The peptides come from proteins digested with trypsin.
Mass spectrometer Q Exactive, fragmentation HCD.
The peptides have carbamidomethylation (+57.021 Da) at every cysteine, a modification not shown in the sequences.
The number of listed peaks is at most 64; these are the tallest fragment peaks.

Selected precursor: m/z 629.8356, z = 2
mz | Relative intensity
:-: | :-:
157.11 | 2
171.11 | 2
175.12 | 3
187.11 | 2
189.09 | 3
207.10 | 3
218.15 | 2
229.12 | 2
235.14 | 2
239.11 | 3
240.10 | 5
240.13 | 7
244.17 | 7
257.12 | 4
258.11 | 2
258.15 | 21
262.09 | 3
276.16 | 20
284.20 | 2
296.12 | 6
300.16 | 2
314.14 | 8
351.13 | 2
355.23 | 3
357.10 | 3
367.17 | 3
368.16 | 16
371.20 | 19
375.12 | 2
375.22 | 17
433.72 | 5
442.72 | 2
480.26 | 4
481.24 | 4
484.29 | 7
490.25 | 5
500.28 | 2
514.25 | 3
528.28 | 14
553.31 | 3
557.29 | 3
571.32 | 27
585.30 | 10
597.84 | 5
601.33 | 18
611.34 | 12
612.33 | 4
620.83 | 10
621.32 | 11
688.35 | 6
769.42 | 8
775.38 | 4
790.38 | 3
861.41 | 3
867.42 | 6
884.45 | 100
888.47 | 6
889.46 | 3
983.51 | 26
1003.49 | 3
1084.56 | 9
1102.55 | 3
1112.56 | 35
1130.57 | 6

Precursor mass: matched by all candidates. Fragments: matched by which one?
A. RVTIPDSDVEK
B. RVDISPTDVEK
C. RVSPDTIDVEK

The peptide is RVDISPTDVEK (B).

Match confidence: 0.99
Peak assignments:
y2+ 276.16
y3+ 375.22
y4+ 490.25
y6+ 688.35
y7+ 775.38
y8+ 888.47
y9+ 1003.49
y10+ 1102.55
b3+ 371.20
b4+ 484.29
b5+ 571.32
b7+ 769.42
b8+ 884.45
b8++ 442.72
b9+ 983.51
b10+ 1112.56
y2-H2O+ 258.15
b5-H2O+ 553.31
b8-NH3+ 867.42
b8-H2O++ 433.72
a10+ 1084.56
p-H2O++ 620.83
p-NH3++ 621.32
internal DI 229.12
internal PTD-H2O 296.12
internal PTD 314.14